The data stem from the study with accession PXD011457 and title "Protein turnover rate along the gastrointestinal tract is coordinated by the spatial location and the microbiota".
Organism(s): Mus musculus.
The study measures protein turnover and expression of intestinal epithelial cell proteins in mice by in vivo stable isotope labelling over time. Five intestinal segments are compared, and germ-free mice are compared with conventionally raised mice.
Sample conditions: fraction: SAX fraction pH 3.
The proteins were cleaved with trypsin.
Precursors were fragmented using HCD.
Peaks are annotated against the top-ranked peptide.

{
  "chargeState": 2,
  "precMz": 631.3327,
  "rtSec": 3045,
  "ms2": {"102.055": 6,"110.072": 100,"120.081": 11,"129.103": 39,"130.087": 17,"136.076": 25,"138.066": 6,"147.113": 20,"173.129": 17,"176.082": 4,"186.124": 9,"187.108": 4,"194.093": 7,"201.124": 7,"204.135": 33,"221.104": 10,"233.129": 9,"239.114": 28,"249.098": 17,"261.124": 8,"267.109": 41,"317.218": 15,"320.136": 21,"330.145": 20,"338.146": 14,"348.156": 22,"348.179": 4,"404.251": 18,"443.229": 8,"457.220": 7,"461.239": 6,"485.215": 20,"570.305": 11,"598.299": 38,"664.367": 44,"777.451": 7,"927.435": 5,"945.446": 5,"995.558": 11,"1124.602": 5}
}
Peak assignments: y1 = 147.11, y2 = 204.14, y3 = 317.22, y4 = 404.25, y6 = 664.37, y7 = 777.45, y9 = 995.56, y10 = 1124.60, b2 = 267.11, b3 = 338.15, b4 = 485.22, b5 = 598.30, b6^2 = 348.18, b8 = 945.45, y1-H2O = 129.10, y1-NH3 = 130.09, y2-H2O = 186.12, y2-NH3 = 187.11, b2-H2O = 249.10, b3-H2O = 320.14, b8-H2O = 927.44, a2 = 239.11, a4 = 457.22, a5 = 570.31, internal SL-CO = 173.13, internal SL = 201.12, internal PY-CO = 233.13, internal PY = 261.12, internal EAF-H2O = 330.15, internal EAF = 348.16, internal EAFL = 461.24, E immonium = 102.06, H immonium = 110.07, F immonium = 120.08, Y immonium = 136.08
First choice: HEAFLPYSLGK (99%)
Calculated mass: 1260.6503 Da | Mass error: +0.5 ppm | Protein: Cytochrome P450 2S1 (Cyp2s1, Q9DBX6) | Protein positions: 428-438 | Organism: Mus musculus